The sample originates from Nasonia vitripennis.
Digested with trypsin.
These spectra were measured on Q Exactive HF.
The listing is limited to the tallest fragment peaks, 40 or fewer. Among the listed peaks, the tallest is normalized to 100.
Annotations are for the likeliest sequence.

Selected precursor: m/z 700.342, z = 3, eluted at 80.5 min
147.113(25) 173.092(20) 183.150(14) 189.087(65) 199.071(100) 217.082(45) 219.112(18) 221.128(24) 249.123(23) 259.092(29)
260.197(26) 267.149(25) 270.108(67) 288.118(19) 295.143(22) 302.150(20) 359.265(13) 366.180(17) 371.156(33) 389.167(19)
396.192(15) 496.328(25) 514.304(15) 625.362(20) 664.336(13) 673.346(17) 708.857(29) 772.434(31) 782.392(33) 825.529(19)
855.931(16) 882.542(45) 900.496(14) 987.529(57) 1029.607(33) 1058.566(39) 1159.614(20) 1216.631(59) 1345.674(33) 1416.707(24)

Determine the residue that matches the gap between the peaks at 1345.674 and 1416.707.
The gap comes to 71.033. The residue that fits is alanine (A), residue mass 71.037.

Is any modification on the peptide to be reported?
Modifications to report: none.

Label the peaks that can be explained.
147.113 = y_1 | 260.197 = y_2 | 359.265 = y_3 | 496.328 = y_4 | 625.362 = y_5 | 772.434 = y_6 | 900.496 = y_7 | 987.529 = y_8 | 1058.566 = y_9 | 1159.614 = y_10 | 1216.631 = y_11 | 1345.674 = y_12 | 673.346 = y_12 2+ | 1416.707 = y_13 | 708.857 = y_13 2+ | 782.392 = y_14 2+ | 855.931 = y_15 2+ | 217.082 = b_2 | 288.118 = b_3 | 389.167 = b_4 | 664.336 = y_12-H2O 2+ | 199.071 = b_2-H2O | 270.108 = b_3-H2O | 371.156 = b_4-H2O | 189.087 = a_2 | 173.092 = internal-TA | 219.112 = internal-FA | 221.128 = internal-TF-CO | 249.123 = internal-TF | 267.149 = internal-FF-CO | 295.143 = internal-FF | 366.180 = internal-FFA | 396.192 = internal-TFF

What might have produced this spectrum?
DTATFFAEGTASQFEHVLK
How sure: 0.99

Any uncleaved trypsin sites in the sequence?
Missed cleavages: none.

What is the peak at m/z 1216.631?
The peak at m/z 1216.631 belongs to y_11, i.e. the last 11 residues (GTASQFEHVLK), charge 1+.

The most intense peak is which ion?
Assignment for m/z 199.071: b_2-H2O, i.e. the first 2 residues (DT), charge 1+ after loss of water.